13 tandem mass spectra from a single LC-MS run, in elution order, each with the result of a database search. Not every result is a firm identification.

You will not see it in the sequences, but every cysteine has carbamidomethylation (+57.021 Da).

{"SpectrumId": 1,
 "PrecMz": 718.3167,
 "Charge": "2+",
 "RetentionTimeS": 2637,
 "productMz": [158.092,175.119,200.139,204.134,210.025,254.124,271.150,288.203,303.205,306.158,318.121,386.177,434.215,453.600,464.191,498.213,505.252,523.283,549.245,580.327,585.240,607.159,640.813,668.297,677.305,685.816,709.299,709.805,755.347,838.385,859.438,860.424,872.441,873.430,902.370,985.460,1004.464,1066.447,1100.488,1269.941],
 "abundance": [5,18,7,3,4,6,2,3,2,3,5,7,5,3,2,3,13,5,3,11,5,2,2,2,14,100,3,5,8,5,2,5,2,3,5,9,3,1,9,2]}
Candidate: NRDFM(ox)GLSYCR selected as M+1 - 0.99
What each peak is:
158.09 → y(1)-NH3
175.12 → y(1)
254.12 → b(2)-NH3
271.15 → b(2)
318.12 → y(2)-NH3
386.18 → b(3)
498.21 → y(3)
585.24 → y(4)
685.82 → precursor-CH4SO++
709.30 → precursor-NH3++
709.81 → precursor-NH3++ iso1
755.35 → y(6)
838.39 → y(7)-CH4SO
902.37 → y(7)
1100.49 → b(9)

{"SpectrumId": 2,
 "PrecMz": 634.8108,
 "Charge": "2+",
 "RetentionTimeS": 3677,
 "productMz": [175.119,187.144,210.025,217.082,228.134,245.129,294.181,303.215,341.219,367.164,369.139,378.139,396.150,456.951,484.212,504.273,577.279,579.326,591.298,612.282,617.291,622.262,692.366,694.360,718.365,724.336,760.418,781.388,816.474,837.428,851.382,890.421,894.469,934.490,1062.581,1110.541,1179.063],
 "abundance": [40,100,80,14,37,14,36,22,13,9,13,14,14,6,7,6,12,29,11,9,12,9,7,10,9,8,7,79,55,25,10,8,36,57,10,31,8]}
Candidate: SASEISDFEKR - 0.99
What each peak is:
175.12 → y(1)
303.22 → y(2)
579.33 → y(4)
591.30 → y(10)++
694.36 → y(5)
781.39 → y(6)
894.47 → y(7)
1110.54 → y(9)

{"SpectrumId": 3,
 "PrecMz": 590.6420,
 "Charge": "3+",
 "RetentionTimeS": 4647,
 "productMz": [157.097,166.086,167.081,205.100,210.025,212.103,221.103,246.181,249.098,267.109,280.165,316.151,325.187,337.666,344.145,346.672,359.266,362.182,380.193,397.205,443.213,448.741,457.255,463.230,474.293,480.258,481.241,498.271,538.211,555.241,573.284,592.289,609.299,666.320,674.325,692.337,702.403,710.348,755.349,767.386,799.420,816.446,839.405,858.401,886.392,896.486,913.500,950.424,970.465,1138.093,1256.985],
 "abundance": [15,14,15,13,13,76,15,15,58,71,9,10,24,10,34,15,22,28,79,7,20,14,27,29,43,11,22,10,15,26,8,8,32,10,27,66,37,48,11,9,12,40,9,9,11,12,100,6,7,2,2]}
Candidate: EHITQTFPNIN(deam)DLVK - 0.98
What each peak is:
212.10 → internal PN
246.18 → y(2)
249.10 → b(2)-H2O
267.11 → b(2)
325.19 → internal PNI
344.15 → internal IN(deam)D
346.67 → b(6)-H2O++
359.27 → y(3)
362.18 → b(3)-H2O
380.19 → b(3)
443.21 → internal N(deam)DLV
448.74 → y(8)-NH3++
457.26 → y(8)++
463.23 → b(4)-H2O
474.29 → y(4)
480.26 → internal HITQ
481.24 → b(4)
555.24 → internal PNIN(deam)D
609.30 → b(5)
692.34 → b(6)-H2O
702.40 → y(6)
710.35 → b(6)
799.42 → y(7)-NH3
816.45 → y(7)
839.41 → b(7)-H2O
913.50 → y(8)

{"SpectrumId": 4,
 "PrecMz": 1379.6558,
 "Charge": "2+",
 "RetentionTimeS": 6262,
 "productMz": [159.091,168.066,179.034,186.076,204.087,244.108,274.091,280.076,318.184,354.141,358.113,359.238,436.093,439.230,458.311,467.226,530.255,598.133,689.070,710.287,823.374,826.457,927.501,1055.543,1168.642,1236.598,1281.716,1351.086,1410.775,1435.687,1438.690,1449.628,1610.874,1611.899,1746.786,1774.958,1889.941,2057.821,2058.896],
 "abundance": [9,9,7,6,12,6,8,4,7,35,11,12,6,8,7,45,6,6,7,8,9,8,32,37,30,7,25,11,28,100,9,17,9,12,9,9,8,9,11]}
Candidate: AVFTECCDYSLELLQTSSGHVLAR selected as M+2 - 0.90
What each peak is:
318.18 → b(3)
359.24 → y(3)
436.09 → internal CCD
458.31 → y(4)
530.26 → b(5)-H2O
826.46 → y(8)
927.50 → y(9)
1055.54 → y(10)
1168.64 → y(11)
1281.72 → y(12)
1410.78 → y(13)
1610.87 → y(15)

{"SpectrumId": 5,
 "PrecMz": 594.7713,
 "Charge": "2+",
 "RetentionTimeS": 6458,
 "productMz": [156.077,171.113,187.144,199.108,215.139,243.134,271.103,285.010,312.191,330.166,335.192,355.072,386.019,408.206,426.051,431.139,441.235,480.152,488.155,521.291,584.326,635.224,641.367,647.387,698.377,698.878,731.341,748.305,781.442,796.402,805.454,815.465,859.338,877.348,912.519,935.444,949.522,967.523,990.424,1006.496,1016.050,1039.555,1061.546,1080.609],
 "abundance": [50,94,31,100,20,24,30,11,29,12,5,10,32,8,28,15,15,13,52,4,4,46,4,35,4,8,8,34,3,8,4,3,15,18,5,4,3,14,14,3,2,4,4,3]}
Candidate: (+26)-TALELFGCDH - 0.85
What each peak is:
156.08 → y(1)
171.11 → a(2)
199.11 → b(2)
215.14 → internal LE-CO
243.13 → internal LE
271.10 → y(2)
312.19 → b(3)
431.14 → y(3)
441.24 → b(4)
480.15 → internal FGCD
488.16 → y(4)
635.22 → y(5)
748.31 → y(6)
859.34 → y(7)-H2O
877.35 → y(7)
990.42 → y(8)

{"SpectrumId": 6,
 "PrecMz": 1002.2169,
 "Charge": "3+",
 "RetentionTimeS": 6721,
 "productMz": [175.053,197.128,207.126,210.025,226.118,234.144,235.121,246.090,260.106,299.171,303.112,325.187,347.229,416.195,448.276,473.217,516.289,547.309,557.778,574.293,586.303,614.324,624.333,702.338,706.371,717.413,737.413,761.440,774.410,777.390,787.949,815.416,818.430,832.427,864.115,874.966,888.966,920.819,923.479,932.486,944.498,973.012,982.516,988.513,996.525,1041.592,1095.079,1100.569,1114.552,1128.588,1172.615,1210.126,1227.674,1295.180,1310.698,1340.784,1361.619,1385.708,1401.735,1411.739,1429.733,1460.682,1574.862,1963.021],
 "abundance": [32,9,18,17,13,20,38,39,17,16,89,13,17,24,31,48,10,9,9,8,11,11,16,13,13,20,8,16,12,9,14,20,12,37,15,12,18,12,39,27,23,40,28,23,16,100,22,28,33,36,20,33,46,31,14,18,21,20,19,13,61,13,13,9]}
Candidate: SSEELRIPAMLTTPHLSVPQVGLELASK selected as M+1 - 0.90
What each peak is:
197.13 → internal VP
207.13 → internal PH-CO
226.12 → internal PQ
234.14 → y(2)
235.12 → internal PH
325.19 → internal VPQ
547.31 → y(5)
557.78 → b(10)++
614.32 → b(11)++
624.33 → internal PQVGLE
702.34 → b(6)
706.37 → b(13)-H2O++
717.41 → y(7)
787.95 → y(15)++
815.42 → b(7)
832.43 → b(15)++
888.97 → b(16)++
923.48 → b(17)-H2O++
932.49 → b(17)++
973.01 → b(18)-H2O++
1041.59 → y(10)
1114.55 → b(10)
1172.62 → b(22)++
1227.67 → y(12)
1340.78 → y(13)
1401.74 → a(13)
1411.74 → b(13)-H2O
1429.73 → b(13)
1574.86 → y(15)
1963.02 → b(18)

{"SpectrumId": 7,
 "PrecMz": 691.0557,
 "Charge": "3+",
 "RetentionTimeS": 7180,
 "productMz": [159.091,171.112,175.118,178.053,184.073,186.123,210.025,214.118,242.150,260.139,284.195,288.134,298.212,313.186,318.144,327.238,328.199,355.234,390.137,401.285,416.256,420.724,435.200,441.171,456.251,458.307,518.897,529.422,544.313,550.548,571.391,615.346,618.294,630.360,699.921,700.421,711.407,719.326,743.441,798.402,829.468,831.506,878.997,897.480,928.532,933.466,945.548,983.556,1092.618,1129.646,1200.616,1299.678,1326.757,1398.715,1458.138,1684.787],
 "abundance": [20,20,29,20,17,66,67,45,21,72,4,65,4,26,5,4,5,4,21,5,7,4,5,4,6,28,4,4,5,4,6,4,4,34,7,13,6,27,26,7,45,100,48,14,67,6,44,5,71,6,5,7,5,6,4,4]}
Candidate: AVALLEGGIVTLTLTNEGNGK selected as M+1 - 0.65
What each peak is:
171.11 → b(2)
186.12 → y(2)-H2O
242.15 → b(3)
327.24 → a(4)
355.23 → b(4)
618.29 → y(6)
711.41 → b(8)
719.33 → y(7)
933.47 → y(9)

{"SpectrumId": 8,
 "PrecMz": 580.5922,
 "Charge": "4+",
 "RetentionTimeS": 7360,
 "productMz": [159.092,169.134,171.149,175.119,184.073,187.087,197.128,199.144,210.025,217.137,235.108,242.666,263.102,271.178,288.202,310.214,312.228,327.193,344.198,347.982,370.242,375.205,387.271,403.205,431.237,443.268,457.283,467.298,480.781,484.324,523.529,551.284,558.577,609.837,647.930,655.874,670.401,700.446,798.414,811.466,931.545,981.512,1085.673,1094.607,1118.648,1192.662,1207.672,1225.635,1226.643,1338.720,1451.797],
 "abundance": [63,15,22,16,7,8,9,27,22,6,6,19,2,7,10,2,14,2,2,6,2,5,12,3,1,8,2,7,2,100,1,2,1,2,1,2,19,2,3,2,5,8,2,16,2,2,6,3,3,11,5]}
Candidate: VVIMLYKRN(deam)GITFLWPVLR - 0.85; alternatively VVIMLYKRNGITFLWPVLR selected as M+1 - 0.05
A deamidated peptide is hard to tell from a heavier isotope of the unmodified one.
What each peak is, assuming the first:
159.09 → imm. W
169.13 → internal PV-CO
171.15 → a(2)
175.12 → y(1)
197.13 → internal PV
199.14 → b(2)
242.67 → y(4)++
271.18 → y(2)-NH3
288.20 → y(2)
310.21 → internal PVL
312.23 → b(3)
327.19 → y(5)-NH3++
344.20 → internal VIM
370.24 → y(3)-NH3
387.27 → y(3)
443.27 → b(4)
457.28 → internal VIML
467.30 → y(4)-NH3
484.32 → y(4)
670.40 → y(5)
1118.65 → b(9)

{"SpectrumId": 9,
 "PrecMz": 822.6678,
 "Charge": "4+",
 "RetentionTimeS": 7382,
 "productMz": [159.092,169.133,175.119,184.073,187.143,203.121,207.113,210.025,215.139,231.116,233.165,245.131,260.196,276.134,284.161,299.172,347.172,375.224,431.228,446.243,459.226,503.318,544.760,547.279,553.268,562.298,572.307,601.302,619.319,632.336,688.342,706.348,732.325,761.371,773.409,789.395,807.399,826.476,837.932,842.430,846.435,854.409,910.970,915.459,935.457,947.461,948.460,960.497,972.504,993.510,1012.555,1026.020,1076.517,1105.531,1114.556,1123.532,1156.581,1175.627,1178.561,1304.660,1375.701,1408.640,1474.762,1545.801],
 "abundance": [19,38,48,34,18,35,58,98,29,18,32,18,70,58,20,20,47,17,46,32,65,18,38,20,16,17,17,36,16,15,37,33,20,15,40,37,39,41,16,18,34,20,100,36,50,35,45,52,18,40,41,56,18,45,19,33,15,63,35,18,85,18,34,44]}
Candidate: KVGGGYGSTQSTIMVFQAVAEYWSHVKDLK selected as M+1 - 0.99
What each peak is:
159.09 → imm. W
187.14 → internal TI-CO
203.12 → internal MV-CO
215.14 → internal TI
231.12 → internal MV
245.13 → internal IM
260.20 → y(2)
276.13 → internal FQ
299.17 → internal QAV
347.17 → internal FQA
375.22 → y(3)
459.23 → b(10)-H2O++
503.32 → y(4)
553.27 → b(12)-H2O++
562.30 → b(6)
601.30 → b(7)-H2O
619.32 → b(7)
706.35 → b(8)
773.41 → y(13)++
789.40 → b(9)-H2O
807.40 → b(9)
826.48 → y(7)
910.97 → y(15)++
935.46 → b(10)
960.50 → y(16)++
1012.56 → y(8)
1026.02 → y(17)++
1105.53 → b(12)-H2O
1123.53 → b(12)
1175.63 → y(9)
1304.66 → y(10)
1375.70 → y(11)
1474.76 → y(12)
1545.80 → y(13)

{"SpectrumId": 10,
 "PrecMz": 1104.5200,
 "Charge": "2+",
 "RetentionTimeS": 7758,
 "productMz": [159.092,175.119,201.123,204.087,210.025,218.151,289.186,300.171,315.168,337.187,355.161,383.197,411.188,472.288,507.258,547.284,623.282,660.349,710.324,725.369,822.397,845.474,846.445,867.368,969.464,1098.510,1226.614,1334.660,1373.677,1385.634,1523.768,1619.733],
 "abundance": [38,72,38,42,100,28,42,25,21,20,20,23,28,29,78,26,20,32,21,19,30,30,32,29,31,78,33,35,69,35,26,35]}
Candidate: ISNSWDMFKEFLSDSMAAK selected as M+1 - 0.90
What each peak is:
159.09 → imm. W
201.12 → b(2)
218.15 → y(2)
289.19 → y(3)
315.17 → b(3)
507.26 → y(5)
822.40 → y(8)
969.46 → y(9)
1098.51 → y(10)
1226.61 → y(11)
1373.68 → y(12)
1385.63 → b(11)
1619.73 → y(14)

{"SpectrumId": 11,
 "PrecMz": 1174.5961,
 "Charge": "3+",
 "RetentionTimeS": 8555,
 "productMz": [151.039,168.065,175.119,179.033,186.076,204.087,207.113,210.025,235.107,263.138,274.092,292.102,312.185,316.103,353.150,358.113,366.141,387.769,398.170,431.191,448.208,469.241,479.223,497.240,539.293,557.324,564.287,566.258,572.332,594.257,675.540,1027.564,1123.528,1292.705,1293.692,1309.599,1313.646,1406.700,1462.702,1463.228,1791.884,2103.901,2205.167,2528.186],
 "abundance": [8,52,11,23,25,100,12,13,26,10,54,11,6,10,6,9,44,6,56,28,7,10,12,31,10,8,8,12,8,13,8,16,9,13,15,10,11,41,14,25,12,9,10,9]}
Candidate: SFYVVLGEFDTEVKDGQ(deam)EAIHQVEQVFIHR selected as M+1 - 0.80; alternatively SFYVVLGEFDTEVKDGQEAIHQ(deam)VEQVFIHR selected as M+1 - 0.05
What each peak is, assuming the first:
175.12 → y(1)
207.11 → a(2)
235.11 → b(2)
398.17 → b(3)
469.24 → a(4)
479.22 → b(4)-H2O
497.24 → b(4)
572.33 → y(4)
1027.56 → y(8)
1292.71 → y(10)
1313.65 → y(22)++
1406.70 → y(24)++
1463.23 → y(25)++
1791.88 → y(15)

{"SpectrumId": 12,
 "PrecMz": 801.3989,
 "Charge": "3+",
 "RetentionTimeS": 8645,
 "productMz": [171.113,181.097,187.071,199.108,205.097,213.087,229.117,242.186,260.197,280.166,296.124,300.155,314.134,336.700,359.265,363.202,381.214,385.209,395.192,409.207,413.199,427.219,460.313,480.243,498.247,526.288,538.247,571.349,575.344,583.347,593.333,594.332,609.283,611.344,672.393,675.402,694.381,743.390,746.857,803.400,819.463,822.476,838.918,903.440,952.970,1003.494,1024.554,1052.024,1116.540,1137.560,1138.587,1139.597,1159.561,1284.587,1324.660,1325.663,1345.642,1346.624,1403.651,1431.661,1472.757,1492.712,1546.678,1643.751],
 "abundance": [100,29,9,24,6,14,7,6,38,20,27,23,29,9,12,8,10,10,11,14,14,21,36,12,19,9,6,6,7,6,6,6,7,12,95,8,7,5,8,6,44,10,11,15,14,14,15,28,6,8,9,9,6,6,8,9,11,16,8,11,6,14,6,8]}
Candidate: GLEPTVEALFGENGFFPDTVLK with a sodium ion in place of a proton (+21.982 Da); the site is not settled - 0.90
What each peak is:
171.11 → b(2)
181.10 → internal PT-H2O
199.11 → internal PT
205.10 → internal FG
213.09 → internal PD
229.12 → internal VE
242.19 → y(2)-H2O
260.20 → y(2)
296.12 → internal PDT-H2O
300.16 → b(3)
314.13 → internal PDT
336.70 → y(6)++
359.27 → y(3)
427.22 → internal EPTV
460.31 → y(4)
480.24 → b(5)-H2O
526.29 → internal PDTVL
575.34 → y(5)
611.34 → internal PTVEAL
672.39 → y(6)
746.86 → y(13)++
803.40 → y(14)++
819.46 → y(7)
838.92 → y(15)++
903.44 → y(16)++
952.97 → y(17)++
1003.49 → y(18)++
1052.02 → y(19)++
1116.54 → y(20)++
1345.64 → y(12)
1492.71 → y(13)

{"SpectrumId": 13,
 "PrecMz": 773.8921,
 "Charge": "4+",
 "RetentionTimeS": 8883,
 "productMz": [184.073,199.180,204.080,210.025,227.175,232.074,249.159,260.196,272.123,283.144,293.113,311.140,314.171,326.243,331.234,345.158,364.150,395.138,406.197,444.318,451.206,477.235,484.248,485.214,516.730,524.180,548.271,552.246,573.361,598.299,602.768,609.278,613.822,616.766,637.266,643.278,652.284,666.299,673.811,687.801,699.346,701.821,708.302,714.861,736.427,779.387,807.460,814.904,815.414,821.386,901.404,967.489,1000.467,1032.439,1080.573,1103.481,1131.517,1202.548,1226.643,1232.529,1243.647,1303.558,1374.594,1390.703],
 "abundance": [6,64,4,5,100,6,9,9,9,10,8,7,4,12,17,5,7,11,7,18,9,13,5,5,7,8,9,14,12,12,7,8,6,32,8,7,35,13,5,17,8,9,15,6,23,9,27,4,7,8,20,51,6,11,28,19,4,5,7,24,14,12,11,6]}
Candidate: LLVPYSHITSDMAEAAFYLCAYELAIK selected as M+3 - 0.99
What each peak is:
199.18 → a(2)
204.08 → internal CA-CO
227.18 → b(2)
232.07 → internal CA
260.20 → y(2)
272.12 → internal AEA
283.14 → internal FY-CO
293.11 → internal YE
311.14 → internal FY
314.17 → internal ELA
326.24 → b(3)
331.23 → y(3)
345.16 → internal LCA
364.15 → internal AYE
395.14 → internal CAY
406.20 → internal YEL
444.32 → y(4)
477.24 → internal AYEL
484.25 → y(8)++
485.21 → internal PYSH
524.18 → internal CAYE
573.36 → y(5)
598.30 → internal PYSHI
613.82 → b(11)++
699.35 → internal PYSHIT
714.86 → b(13)++
736.43 → y(6)
779.39 → b(14)++
807.46 → y(7)
814.90 → b(15)++
967.49 → y(8)
1080.57 → y(9)
1226.64 → b(11)
1243.65 → y(10)
1390.70 → y(11)

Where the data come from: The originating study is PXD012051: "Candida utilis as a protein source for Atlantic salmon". The sample was prepared from Salmo salar. Experimental condition: material: blood plasma. Proteolysis: trypsin. Analysis was carried out on Q Exactive.